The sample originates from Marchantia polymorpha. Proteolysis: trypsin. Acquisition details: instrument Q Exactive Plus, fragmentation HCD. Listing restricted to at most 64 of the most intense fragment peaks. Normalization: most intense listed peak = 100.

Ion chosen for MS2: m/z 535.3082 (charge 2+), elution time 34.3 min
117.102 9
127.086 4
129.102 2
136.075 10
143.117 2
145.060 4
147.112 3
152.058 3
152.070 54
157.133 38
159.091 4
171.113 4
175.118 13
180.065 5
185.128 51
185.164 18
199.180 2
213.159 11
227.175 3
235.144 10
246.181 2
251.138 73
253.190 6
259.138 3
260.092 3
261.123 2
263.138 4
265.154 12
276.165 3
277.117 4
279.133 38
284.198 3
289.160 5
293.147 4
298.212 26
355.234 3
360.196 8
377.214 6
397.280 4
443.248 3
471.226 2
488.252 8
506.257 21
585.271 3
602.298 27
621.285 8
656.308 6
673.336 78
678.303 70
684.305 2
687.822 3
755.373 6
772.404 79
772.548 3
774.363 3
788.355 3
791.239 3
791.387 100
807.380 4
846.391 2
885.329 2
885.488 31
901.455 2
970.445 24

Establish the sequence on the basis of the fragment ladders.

Given a precursor m/z of 535.3082 and a charge of 2+, the neutral mass equals 1068.602 Da.

Take water plus a proton (19.018) as the start and read the y series from the C-terminus:
y1 175.118: +156.100 = R
y2 289.160: +114.042 = N
y3 360.196: +71.036 = A
y4 488.252: +128.056 = Q
y5 602.298: +114.046 = N
y6 673.336: +71.038 = A
y7 772.404: +99.068 = V
y8 885.488: +113.084 = L/I
End of the y ladder to MH+: 184.12 = possibly A + L/I (order not shown)

For the b series, read from the N-terminus and start from a proton (1.007):
b2 185.128: +184.121 = possibly A + L/I (order not shown)
b3 298.212: +113.084 = L/I
b4 397.280: +99.068 = V

Result: (184.121 Da)LVANQANR, incomplete where a mass is shown. Mass does not tell L from I, so L stands for either.

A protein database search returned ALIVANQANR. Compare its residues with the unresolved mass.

184.121 Da is AL, whose residues add up to 184.121.
The whole peptide comes to 1068.604 Da, against 1068.602 measured.

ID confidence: near certain, 99%
Annotated peaks: 143.117 = internal-VA-28, 157.133 = a2, 171.113 = internal-VA, 175.118 = y1, 185.128 = b2, 185.164 = internal-IV-28, 199.180 = internal-LI-28, 213.159 = internal-IV, 227.175 = internal-LI, 284.198 = internal-IVA, 289.160 = y2, 298.212 = b3, 360.196 = y3, 397.280 = b4, 443.248 = y8^2, 471.226 = y4-17, 488.252 = y4, 585.271 = y5-17, 602.298 = y5, 656.308 = y6-17, 673.336 = y6, 755.373 = y7-17, 772.404 = y7, 885.488 = y8